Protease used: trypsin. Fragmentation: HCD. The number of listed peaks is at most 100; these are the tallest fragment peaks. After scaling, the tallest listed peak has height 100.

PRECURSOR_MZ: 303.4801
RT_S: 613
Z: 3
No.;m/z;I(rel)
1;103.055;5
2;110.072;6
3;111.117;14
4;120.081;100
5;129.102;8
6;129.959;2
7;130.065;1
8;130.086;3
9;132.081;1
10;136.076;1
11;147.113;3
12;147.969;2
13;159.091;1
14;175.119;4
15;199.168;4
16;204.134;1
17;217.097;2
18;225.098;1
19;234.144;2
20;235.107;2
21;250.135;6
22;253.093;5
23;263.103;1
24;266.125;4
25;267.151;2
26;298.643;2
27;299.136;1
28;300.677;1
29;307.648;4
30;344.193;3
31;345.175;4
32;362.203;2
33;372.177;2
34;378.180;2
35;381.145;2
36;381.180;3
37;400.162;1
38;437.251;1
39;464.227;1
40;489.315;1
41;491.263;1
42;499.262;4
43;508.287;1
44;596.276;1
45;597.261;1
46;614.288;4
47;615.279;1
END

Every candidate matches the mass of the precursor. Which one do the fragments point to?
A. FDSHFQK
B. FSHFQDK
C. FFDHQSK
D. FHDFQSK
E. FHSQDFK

C, FFDHQSK. A count of matched b and y ions gives 3 for A, 3 for B, 8 for C, 5 for D and 2 for E.

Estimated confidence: 99%
Matched peaks:
  110.072 imm(H)
  120.081 imm(F)
  129.102 y1-H2O
  130.086 y1-NH3
  147.113 y1
  225.098 internal DH-CO
  234.144 y2
  235.107 internal FD-CO
  250.135 y4++
  253.093 internal DH
  263.103 internal FD
  266.125 internal HQ
  267.151 a2
  298.643 y5-H2O++
  299.136 y5-NH3++
  307.648 y5++
  344.193 y3-H2O
  345.175 y3-NH3
  362.203 y3
  372.177 y6-H2O++
  381.180 y6++
  400.162 internal FDH
  499.262 y4
  596.276 y5-H2O
  597.261 y5-NH3
  614.288 y5